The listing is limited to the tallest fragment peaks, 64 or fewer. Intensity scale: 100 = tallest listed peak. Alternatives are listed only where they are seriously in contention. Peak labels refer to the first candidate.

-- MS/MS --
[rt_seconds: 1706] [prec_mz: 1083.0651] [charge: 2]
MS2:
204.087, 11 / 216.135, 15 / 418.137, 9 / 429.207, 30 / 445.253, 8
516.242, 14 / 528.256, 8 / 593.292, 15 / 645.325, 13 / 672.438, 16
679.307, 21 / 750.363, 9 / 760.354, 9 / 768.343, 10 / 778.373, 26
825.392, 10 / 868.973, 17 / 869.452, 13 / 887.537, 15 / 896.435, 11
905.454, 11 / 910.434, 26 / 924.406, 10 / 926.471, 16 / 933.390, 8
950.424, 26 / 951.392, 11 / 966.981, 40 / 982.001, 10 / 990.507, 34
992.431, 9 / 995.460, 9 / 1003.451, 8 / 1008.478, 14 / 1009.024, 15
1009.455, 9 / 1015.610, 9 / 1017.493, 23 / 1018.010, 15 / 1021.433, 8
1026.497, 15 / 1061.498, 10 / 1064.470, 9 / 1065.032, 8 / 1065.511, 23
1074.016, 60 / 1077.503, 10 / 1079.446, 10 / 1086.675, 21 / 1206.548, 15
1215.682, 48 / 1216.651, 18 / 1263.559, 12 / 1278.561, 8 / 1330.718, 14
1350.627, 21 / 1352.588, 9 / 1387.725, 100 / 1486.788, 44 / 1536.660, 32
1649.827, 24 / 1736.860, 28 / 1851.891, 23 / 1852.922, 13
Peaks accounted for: y6 672.438, y9 1015.610, y10 1086.675, y11 1215.682, y12 1330.718, y16++ 868.973, y17++ 926.471, y18++ 990.507, b4 429.207, b5 516.242, b6 679.307, b7 778.373, b9 950.424, b10 1079.446, b12 1278.561, b15++ 825.392, b17++ 910.434, b18++ 966.981, y18-NH3++ 982.001, b7-H2O 760.354, b9-NH3 933.390
Candidates, best first:
1) GQKDSYVGDEAQSKRGILTL (99%)
Molecular formula: C92H153N27O33
Calculated mass: 2164.1124 Da
Mass error: +1.5 ppm
Explained intensity: 36%
Bonds covered: 15 of 19
Neutral mass: 2164.116 Da
Residues whose order the peaks leave open: G1-Q2, S13-K14, G16-I17, T19-L20

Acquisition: The sample is from Homo sapiens. Experimental condition: material: blood serum; clinical group: healthy; extract: endogenous peptides (below 10 kDa ultrafiltrate, C18 desalted). Protease digestion: not performed. These spectra were measured on Q Exactive HF.